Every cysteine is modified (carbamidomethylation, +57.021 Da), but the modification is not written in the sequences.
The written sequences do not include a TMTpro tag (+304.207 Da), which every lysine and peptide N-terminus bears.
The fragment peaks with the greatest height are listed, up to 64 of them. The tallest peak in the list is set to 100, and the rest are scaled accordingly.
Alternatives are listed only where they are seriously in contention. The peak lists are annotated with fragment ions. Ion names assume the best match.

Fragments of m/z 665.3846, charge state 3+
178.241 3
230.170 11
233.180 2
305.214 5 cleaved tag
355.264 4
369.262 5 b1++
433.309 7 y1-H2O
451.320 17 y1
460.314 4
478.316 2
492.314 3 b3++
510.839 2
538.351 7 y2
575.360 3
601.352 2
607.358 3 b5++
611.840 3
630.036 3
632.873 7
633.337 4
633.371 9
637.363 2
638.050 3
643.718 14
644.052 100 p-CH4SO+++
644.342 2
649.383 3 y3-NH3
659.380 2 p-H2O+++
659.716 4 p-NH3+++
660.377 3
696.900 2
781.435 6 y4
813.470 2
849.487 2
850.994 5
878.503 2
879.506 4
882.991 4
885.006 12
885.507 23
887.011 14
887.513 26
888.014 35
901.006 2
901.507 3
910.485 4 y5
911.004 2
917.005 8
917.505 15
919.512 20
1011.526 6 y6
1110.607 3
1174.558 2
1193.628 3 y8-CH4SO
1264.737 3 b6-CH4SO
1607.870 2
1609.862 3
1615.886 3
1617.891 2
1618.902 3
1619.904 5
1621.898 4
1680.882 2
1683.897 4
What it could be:
#1 KM(ox)VTEDQSK - 0.90
Modifications: oxidation on M2
Formula: C67[13C]21H151N15[15N]6O27S
Theoretical neutral mass: 1993.1336 Da
Mass error: -0.8 ppm
Explained intensity: 37%
Backbone bonds with an ion: 6 of 8
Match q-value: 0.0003
Source protein: Large ribosomal subunit protein mL39 (MRPL39, Q9NYK5)
Location: 322-330
Species: Homo sapiens
Neutral mass: 1993.132 Da

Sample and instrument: Source species: Homo sapiens. Sample conditions: strain: GSC456; material: glioblastoma stem cells; health: glioblastoma; fraction: 04. The protease here was trypsin. Spectra were recorded on Orbitrap Fusion Lumos using HCD fragmentation.